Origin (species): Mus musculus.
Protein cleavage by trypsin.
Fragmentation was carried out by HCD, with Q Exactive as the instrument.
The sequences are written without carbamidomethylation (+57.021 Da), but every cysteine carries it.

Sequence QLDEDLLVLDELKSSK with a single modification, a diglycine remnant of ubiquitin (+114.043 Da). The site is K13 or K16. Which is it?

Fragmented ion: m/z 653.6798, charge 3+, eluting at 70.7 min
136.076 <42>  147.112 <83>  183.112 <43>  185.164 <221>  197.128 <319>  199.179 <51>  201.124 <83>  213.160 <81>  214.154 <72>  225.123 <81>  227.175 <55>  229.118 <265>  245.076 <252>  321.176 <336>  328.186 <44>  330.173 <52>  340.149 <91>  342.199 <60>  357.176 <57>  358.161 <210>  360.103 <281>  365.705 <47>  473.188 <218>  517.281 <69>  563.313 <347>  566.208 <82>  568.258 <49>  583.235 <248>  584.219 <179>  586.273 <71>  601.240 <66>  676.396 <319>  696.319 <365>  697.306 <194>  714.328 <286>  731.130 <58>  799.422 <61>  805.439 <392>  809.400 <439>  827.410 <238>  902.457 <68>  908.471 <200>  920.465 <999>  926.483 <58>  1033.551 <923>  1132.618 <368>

The modified residue is K13: QLDEDLLVLDELK[GG]SSK. The ion evidence from y1 at 147.112 and y3 at 321.176 matches a modified K13 and not a modification on K16.

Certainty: high, 99%
Peak labels:
- 147.112: y1
- 185.164: int(LV-CO)
- 199.179: int(LL-CO)
- 201.124: int(LD-CO)
- 213.160: int(LV)
- 214.154: a2
- 225.123: b2-NH3
- 227.175: int(LL)
- 229.118: int(LD)
- 245.076: int(DE)
- 321.176: y3
- 328.186: int(VLD)
- 340.149: b3-NH3
- 342.199: int(DLL)
- 357.176: b3
- 358.161: int(LDE)
- 360.103: int(DED)
- 473.188: int(LDED)
- 517.281: y8 2+
- 563.313: y4
- 583.235: b5-H2O
- 584.219: b5-NH3
- 601.240: b5
- 676.396: y5
- 696.319: b6-H2O
- 697.306: b6-NH3
- 714.328: b6
- 799.422: a7
- 805.439: y6
- 809.400: b7-H2O
- 827.410: b7
- 902.457: y7-H2O
- 908.471: b8-H2O
- 920.465: y7
- 926.483: b8
- 1033.551: y8
- 1132.618: y9